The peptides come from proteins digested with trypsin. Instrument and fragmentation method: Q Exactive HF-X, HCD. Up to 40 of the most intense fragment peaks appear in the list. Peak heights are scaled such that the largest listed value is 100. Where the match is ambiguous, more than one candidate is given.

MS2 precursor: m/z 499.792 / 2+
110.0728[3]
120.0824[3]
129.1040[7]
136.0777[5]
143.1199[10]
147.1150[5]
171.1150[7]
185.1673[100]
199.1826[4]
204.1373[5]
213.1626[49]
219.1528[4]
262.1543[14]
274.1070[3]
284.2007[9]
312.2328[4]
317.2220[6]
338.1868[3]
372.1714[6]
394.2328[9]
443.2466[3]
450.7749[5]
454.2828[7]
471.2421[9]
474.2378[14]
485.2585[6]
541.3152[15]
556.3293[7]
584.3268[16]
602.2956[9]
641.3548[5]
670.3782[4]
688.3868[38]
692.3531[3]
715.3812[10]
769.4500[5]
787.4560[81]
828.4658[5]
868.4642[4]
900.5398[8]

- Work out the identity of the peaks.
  {"262.1543": "y2 +SR", "474.2378": "y4 +PD", "602.2956": "y5 +Q", "715.3812": "y6 +L", "828.4658": "y7 +L", "171.1150": "b2 +GI", "284.2007": "b3 +L", "143.1199": "a2"}

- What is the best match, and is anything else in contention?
  - GILLQPDSR, probability 0.98
Further peaks fit a co-eluting peptide: VIVFSHLGK (2+, m/z 500.31): y1 147.1150, y2 204.1373, b2 213.1626, b3 312.2328, y3 317.2220, y4 454.2828, y5 541.3152, y6 688.3868, y7 787.4560, y8 900.5398